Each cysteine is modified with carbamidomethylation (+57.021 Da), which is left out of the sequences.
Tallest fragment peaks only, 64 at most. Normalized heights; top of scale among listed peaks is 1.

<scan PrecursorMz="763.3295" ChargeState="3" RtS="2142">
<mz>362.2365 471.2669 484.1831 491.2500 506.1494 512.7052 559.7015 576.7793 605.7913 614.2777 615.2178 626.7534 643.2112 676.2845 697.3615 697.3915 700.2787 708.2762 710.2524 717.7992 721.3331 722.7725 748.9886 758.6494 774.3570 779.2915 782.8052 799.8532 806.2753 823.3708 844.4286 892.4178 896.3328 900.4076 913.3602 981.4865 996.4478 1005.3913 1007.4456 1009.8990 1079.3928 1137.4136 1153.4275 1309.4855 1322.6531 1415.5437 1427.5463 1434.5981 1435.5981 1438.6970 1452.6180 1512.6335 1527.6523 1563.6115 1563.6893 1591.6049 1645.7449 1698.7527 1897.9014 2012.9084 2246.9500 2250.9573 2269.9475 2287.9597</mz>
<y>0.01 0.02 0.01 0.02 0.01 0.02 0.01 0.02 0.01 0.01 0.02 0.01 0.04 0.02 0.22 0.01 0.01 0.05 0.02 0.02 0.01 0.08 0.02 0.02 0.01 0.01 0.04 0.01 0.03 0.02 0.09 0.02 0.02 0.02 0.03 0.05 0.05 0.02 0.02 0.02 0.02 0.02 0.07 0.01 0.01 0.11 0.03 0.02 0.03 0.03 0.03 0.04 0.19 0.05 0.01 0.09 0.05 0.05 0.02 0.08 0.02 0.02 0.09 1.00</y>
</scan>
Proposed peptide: CDTEHYCIGGGGHFPEQAPR (99%)
PTMs: only the fixed ones | Elemental formula: C96H138N30O32S2 | Matched intensity: 59% | Cleavages seen: 11 of 19 | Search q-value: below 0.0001 | Neutral mass: 2286.967 Da
Interpreted peaks: y4+ at 471.2669 | y8++ at 491.2500 | b4+ at 506.1494 | b9-H2O++ at 559.7015 | y11++ at 576.7793 | a5+ at 615.2178 | b5+ at 643.2112 | y6+ at 697.3615 | b13++ at 722.7725 | b6+ at 806.2753 | y15++ at 823.3708 | y7+ at 844.4286 | y8+ at 981.4865 | b8+ at 1079.3928 | y13+ at 1322.6531 | a14+ at 1563.6115 | b14+ at 1591.6049 | y15+ at 1645.7449 | y18+ at 2012.9084 | precursor+ at 2287.9597

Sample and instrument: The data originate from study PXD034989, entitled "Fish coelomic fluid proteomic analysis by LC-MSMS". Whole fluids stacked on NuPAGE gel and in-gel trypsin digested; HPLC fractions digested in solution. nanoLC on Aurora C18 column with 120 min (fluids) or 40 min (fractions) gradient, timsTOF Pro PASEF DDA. Enzyme: trypsin. Acquisition was done on timsTOF Pro.